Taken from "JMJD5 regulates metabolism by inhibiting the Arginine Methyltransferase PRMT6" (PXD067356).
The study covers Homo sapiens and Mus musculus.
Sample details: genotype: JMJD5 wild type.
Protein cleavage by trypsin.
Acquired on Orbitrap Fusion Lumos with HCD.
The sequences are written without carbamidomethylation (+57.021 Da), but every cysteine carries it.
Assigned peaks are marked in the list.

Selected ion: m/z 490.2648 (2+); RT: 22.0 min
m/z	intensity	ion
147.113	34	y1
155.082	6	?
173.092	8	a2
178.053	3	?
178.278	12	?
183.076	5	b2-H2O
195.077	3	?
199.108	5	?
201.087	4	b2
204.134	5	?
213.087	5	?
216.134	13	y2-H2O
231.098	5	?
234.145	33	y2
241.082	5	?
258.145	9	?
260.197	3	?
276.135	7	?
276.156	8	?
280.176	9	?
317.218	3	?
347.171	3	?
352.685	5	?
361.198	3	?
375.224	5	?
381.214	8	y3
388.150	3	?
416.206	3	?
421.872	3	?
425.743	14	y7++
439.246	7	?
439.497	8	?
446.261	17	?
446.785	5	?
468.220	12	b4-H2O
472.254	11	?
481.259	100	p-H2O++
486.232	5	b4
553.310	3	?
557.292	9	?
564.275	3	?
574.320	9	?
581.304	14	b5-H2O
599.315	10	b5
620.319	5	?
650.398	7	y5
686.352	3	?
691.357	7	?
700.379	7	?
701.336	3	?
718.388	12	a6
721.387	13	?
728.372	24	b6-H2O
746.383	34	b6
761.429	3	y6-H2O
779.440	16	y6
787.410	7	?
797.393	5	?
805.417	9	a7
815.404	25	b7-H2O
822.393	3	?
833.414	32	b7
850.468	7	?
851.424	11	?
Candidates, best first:
* EAERLFSK (prob. 0.99)
Molecular formula: C43H70N12O14
Calculated mass: 978.5134 Da
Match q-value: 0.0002
Precursor neutral mass: 978.515 Da
Residues whose order the peaks leave open: none